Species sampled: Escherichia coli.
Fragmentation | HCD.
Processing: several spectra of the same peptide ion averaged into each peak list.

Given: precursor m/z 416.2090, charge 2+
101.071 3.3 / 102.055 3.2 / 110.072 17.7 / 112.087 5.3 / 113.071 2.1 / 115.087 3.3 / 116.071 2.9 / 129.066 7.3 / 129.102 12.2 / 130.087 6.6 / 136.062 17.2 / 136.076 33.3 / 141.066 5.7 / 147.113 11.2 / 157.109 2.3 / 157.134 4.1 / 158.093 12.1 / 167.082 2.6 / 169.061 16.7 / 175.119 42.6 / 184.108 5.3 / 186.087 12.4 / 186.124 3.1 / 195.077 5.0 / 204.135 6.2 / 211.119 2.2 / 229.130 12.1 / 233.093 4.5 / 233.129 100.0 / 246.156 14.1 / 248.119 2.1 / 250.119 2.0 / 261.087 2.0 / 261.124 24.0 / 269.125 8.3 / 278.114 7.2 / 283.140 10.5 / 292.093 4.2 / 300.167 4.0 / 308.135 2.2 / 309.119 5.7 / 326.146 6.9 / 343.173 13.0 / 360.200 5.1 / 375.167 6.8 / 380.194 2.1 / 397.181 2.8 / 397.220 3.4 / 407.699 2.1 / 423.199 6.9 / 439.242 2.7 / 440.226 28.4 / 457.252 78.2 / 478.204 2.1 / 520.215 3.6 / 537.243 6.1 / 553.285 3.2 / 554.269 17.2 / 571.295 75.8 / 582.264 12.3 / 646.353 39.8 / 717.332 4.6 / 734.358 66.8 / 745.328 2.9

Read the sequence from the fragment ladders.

Precursor m/z 416.2090, charge 2+, neutral mass 830.403 Da.

y ions, from the C-terminus, starting at water plus a proton (19.018):
y1 175.119: +156.101 = R
y2 246.156: +71.037 = A
y3 360.200: +114.044 = N
y4 457.252: +97.052 = P
y5 571.295: +114.043 = N
y6 734.358: +163.063 = Y
MH+ exceeds the last y ion by 97.05, corresponding to P

b series, read from the N-terminus, starting from a proton (1.007):
b2 261.124: +260.117 = a mass that would fit L/I + M(+15.99), or P + Y
b3 375.167: +114.043 = N

Sequence matched: PYNPNAR (theoretical mass 830.404 Da).

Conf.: 0.99
Ions assigned:
ion	m/z
y(1)	175.119
y(2)	246.156
y(3)	360.200
y(4)	457.252
y(4)²⁺	229.130
y(5)	571.295
y(6)	734.358
b(2)	261.124
b(3)	375.167
y(1)-H2O	157.109
y(1)-NH3	158.093
y(3)-NH3	343.173
y(4)-H2O	439.242
y(4)-NH3	440.226
y(5)-NH3	554.269
y(6)-NH3	717.332
a(2)	233.129
parent-NH3²⁺	407.699
internal NA	186.087
internal YN-CO	250.119
internal YN	278.114
internal PNA	283.140
internal NPN	326.146
internal NPNA	397.181
Imm-R-NH3	112.087
Imm-Y	136.076